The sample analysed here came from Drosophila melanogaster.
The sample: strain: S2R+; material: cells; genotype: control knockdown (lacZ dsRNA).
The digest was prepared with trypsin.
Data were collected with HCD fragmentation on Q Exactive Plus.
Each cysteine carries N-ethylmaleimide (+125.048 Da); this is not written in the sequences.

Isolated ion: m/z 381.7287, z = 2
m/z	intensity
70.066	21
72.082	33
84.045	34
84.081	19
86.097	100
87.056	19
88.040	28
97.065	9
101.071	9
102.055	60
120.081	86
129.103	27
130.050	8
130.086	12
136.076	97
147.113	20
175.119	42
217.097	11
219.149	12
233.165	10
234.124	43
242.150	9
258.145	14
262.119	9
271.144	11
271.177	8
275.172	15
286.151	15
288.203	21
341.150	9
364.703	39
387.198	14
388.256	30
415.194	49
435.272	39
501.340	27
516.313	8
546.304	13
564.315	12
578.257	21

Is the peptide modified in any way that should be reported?
No reportable modification.

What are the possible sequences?
NFLALGK - fairly high, 85%

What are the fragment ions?
86.097: imm. L/I, 120.081: imm. F, 234.124: a2+, 388.256: y4+, 129.103: y1-H2O+, 501.340: y5+, 147.113: y1+, 84.081: imm. K-NH3, 87.056: a1+, 130.086: y1-NH3+, 262.119: b2+, 242.150: int(ALG)
Further peaks fit a co-eluting peptide: REEYEFLR (3+), giving 175.119: y1+, 286.151: b2+, 288.203: y2+, 415.194: b3+, 435.272: y3+, 564.315: y4+, 578.257: b4+